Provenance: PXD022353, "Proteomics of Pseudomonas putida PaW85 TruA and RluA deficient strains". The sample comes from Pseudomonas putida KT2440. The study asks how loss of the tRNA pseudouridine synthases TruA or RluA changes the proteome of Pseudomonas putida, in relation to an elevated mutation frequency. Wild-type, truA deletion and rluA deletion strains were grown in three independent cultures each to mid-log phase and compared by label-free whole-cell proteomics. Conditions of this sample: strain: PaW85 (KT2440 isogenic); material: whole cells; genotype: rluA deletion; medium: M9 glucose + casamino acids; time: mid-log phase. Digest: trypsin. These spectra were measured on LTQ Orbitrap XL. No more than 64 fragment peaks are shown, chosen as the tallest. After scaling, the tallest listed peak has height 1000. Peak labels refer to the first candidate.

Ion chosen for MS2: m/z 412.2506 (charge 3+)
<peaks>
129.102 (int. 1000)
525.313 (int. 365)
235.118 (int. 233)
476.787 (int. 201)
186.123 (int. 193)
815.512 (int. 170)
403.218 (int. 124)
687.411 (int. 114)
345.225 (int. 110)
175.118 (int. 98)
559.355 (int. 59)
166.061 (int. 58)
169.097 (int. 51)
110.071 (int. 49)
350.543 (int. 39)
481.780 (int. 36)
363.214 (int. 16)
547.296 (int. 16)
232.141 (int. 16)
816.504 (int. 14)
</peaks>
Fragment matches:
imm H 110.071
b2-NH3 169.097
y1 175.118
b2 186.123
y2 232.141
internal PH 235.118
y3 345.225
y9+++ 350.543
internal KPH 363.214
y8++ 476.787
y9++ 525.313
y5 559.355
y6 687.411
y7 815.512
Candidate: GKPHKQTIIGR [99%]
Monoisotopic mass: 1233.7306 Da; Intensity explained: 58%; Bonds covered: 8 of 10; Protein match: Polyamine:pyruvate transaminase (spuC-II, Q88CJ8); Position in protein: 140-150